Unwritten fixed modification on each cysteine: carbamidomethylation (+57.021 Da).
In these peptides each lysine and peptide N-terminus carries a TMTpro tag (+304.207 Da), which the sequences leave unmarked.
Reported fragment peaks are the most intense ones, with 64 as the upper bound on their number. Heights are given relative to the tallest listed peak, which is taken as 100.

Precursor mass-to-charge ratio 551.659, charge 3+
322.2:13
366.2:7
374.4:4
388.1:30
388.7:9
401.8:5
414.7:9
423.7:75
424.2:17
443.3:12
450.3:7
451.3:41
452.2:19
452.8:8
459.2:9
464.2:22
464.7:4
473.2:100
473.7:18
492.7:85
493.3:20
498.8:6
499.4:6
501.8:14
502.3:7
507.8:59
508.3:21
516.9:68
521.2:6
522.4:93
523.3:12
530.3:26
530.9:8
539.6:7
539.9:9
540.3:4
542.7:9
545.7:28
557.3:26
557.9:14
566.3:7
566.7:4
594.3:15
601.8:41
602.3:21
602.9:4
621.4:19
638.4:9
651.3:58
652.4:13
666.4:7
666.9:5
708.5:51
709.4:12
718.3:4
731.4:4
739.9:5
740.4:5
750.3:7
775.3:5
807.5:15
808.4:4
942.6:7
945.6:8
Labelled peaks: 451.3 is y1, 522.4 is y2, 621.4 is y3, 708.5 is y4, 807.5 is y5, 638.4 is b3, 775.3 is b4, 388.1 is b4 2+, 423.7 is b5 2+, 945.6 is b6, 473.2 is b6 2+, 516.9 is b7 2+, 414.7 is b5-H2O 2+, 464.2 is b6-H2O 2+, 601.8 is b9 2+ or y9 2+, 545.7 is precursor-H2O 3+, 709.4 is y4 iso1, 808.4 is y5 iso1
Sequence: FADHAVSVAK (high)
Mods: only the fixed ones
Bond coverage: 7 of 9
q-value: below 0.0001
Source protein: Phosphate-specific transport system accessory protein PhoU (KY5_3738, A0A291QB74)
Location: 193-202
Organism: Streptomyces formicae
Neutral mass: 1651.955 Da

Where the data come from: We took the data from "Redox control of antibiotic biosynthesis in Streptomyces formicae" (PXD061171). The sample was prepared from Streptomyces formicae. Sample conditions: material: whole-cell biomass; medium: SFM agar; time: 5 days growth. Digestion of the proteins employed trypsin. Instrument: Orbitrap Eclipse (fragmentation by CID). Low-resolution MS/MS; allow 0.5 m/z on fragment masses.